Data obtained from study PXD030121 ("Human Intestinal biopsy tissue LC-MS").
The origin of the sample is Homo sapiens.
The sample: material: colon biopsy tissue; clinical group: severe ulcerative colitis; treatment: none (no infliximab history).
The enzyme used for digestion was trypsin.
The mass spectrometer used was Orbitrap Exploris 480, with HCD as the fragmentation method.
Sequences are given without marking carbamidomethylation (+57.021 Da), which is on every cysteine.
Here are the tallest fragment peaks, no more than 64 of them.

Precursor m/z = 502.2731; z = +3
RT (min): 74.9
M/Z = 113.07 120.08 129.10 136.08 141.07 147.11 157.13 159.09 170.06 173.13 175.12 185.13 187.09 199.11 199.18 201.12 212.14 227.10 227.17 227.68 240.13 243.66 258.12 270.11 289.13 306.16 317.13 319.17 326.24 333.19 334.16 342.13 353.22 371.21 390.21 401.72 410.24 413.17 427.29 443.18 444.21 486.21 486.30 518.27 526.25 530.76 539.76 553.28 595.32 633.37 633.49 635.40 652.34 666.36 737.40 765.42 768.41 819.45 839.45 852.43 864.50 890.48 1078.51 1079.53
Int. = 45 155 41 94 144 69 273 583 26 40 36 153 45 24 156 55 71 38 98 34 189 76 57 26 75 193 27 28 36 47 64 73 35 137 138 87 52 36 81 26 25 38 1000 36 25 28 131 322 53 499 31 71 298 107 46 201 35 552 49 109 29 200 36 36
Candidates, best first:
1. IIVTPEDALYGWK | secure
Calculated monoisotopic mass: 1503.7973 Da
Precursor error: +0.1 ppm
Explained intensity: 31%
Cleavages seen: 10 of 12
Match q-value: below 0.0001
From protein: Pantetheine hydrolase VNN2 (VNN2, O95498)
Protein positions: 75-87
Neutral mass: 1503.797 Da
Fragment annotation:
mz,ion
147.11,y1
333.19,y2
390.21,y3
553.28,y4
666.36,y5
737.40,y6
852.43,y7
1078.51,y9
539.76,y9++
227.17,b2
326.24,b3
427.29,b4
768.41,b7
839.45,b8
129.10,y1-H2O
530.76,y9-H2O++
199.18,a2
342.13,internal PED
413.17,internal PEDA
526.25,internal PEDAL
136.08,immonium Y
159.09,immonium W
Probable second peptide in the scan: LAWFPLTR [z=2] - y1 175.12, b2 185.13, b3 371.21, y4 486.30, b4 518.27, y5 633.37, y6 819.45, y7 890.48